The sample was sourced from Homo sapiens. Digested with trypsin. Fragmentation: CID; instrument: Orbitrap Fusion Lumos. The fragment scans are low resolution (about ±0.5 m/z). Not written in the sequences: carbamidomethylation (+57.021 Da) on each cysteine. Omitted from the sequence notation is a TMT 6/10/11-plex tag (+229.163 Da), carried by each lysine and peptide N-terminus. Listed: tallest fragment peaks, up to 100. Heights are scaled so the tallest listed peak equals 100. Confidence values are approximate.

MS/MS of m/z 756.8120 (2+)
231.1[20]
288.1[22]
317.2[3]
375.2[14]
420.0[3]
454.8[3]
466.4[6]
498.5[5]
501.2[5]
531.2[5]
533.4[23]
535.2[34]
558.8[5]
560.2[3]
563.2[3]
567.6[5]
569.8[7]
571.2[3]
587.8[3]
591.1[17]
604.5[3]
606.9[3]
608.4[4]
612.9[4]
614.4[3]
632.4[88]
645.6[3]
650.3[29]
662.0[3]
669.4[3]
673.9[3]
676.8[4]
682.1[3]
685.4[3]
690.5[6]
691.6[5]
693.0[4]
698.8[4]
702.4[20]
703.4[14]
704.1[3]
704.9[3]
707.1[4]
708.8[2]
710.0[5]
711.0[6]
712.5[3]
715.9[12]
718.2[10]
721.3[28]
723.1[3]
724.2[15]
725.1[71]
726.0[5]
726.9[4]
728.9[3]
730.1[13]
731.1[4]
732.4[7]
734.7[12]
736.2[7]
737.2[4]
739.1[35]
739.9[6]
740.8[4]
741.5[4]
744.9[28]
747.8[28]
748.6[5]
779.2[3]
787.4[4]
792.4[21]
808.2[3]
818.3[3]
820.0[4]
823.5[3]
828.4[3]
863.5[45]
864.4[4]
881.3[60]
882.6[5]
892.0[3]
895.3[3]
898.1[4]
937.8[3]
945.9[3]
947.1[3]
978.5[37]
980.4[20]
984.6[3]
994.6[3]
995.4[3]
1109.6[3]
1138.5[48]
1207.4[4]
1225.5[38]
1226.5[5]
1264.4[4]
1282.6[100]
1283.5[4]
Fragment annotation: 231.1 is y_2, 288.1 is y_3, 375.2 is y_4, 535.2 is y_5, 650.3 is y_6, 721.3 is y_7, 881.3 is y_8, 980.4 is y_9, 317.2 is b_1, 533.4 is b_3, 632.4 is b_4, 792.4 is b_5, 863.5 is b_6, 978.5 is b_7, 1138.5 is b_8, 1225.5 is b_9, 1282.6 is b_10, 614.4 is b_4-H2O, 747.8 is prec-H2O++, 864.4 is b_6 M+1, 1226.5 is b_9 M+1, 1283.5 is b_10 M+1
Putative peptide: SSEVCADCSGPD (prob. 0.99)
PTMs: only the fixed ones
Calculated mass: 1511.6071 Da
Error: +1.5 ppm
Bond coverage: 9 of 11
Source protein: ARF GTPase-activating protein GIT2 (GIT2, Q14161)
Position in protein: 7-18
Organism: Homo sapiens
Neutral mass: 1511.609 Da